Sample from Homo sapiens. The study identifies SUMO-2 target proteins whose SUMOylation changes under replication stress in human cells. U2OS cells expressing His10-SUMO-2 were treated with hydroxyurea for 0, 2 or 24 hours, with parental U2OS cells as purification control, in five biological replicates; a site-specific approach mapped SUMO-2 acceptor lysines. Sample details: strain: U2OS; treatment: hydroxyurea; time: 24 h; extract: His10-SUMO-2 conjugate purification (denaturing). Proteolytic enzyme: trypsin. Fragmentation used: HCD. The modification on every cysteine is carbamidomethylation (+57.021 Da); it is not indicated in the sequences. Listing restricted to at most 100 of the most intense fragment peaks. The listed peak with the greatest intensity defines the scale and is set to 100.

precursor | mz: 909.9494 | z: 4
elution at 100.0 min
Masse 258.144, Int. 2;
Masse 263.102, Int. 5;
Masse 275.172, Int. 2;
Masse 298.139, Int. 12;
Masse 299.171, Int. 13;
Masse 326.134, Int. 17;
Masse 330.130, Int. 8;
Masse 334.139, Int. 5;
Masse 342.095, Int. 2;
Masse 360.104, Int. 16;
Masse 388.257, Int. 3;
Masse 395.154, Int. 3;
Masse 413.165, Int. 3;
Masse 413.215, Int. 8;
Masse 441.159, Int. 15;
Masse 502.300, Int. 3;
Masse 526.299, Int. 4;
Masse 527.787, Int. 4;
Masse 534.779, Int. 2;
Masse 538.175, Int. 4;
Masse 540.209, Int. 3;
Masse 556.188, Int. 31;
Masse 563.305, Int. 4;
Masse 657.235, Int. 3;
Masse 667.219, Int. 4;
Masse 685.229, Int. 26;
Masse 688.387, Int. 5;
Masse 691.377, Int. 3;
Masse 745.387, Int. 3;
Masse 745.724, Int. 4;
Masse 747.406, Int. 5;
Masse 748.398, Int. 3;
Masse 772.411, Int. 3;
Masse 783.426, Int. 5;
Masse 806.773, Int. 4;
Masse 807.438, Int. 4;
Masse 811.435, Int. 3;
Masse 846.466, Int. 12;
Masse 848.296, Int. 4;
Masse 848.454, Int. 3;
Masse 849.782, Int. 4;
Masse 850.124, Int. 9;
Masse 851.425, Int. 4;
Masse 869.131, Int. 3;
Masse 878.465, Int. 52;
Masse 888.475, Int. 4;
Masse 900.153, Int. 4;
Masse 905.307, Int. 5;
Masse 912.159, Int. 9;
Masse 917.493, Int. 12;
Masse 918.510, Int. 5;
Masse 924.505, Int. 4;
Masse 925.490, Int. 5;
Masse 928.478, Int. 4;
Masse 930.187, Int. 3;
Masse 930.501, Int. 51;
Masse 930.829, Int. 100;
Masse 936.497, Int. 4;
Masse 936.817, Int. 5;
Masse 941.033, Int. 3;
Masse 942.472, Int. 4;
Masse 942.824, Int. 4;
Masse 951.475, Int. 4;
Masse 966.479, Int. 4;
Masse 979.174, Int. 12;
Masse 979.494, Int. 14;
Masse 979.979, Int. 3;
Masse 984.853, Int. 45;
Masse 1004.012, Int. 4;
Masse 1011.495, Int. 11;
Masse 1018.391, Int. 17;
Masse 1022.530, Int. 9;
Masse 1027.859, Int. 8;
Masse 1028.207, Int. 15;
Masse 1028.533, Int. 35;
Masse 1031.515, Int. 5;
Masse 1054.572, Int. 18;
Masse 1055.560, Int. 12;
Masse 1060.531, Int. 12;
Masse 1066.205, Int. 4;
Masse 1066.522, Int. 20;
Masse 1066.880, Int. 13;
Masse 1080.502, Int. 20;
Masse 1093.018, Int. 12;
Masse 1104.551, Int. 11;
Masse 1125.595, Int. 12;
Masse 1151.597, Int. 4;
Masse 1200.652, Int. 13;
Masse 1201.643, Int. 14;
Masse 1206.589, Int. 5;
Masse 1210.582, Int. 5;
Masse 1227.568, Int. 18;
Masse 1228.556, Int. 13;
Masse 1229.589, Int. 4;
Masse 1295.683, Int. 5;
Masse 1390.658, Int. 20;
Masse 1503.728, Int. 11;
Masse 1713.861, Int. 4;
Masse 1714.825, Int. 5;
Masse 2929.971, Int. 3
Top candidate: (pyro)-QDVDDEYGVSQALARGLQSYYAVAHAVTERVDK
Reliability: near certain, 99%
Not ruled out: none found
Mods: cyclisation to pyroglutamate on the N-terminus; Monoisotopic mass: 3635.7492 Da; Precursor mass error: +5.3 ppm; Matched intensity: 53%; Cleavages seen: 17 of 32; Species: Homo sapiens; Residues the ladder does not order: Q1-V3, S10-Q11, A12-L13, A14-R15, G16-S19, A22-V23, T28-K33
Annotation: a(3)+ 298.139, internal GLQ 299.171, b(3)+ 326.134, internal DVD 330.130, internal DDE-H2O 342.095, internal DDE 360.104, a(4)+ 413.165, b(4)+ 441.159, y(9)++ 527.787, b(5)-H2O+ 538.175, b(5)+ 556.188, y(10)++ 563.305, a(6)+ 657.235, b(6)-H2O+ 667.219, b(6)+ 685.229, y(20)+++ 745.387, y(20)+++ isotope 745.724, y(6)+ 747.406, y(22)+++ 806.773, y(14)++ 811.435, y(7)+ 846.466, b(7)+ 848.296, y(24)+++ 878.465, b(8)+ 905.307, y(8)+ 917.493, y(26)+++ 930.501, y(26)+++ isotope 930.829, y(27)+++ 984.853, y(18)++ 1004.012, y(28)+++ 1027.859, y(9)+ 1054.572, y(29)+++ 1066.205, y(30)+++ 1104.551, y(10)+ 1125.595, y(22)-H2O++ 1200.652, y(12)+ 1295.683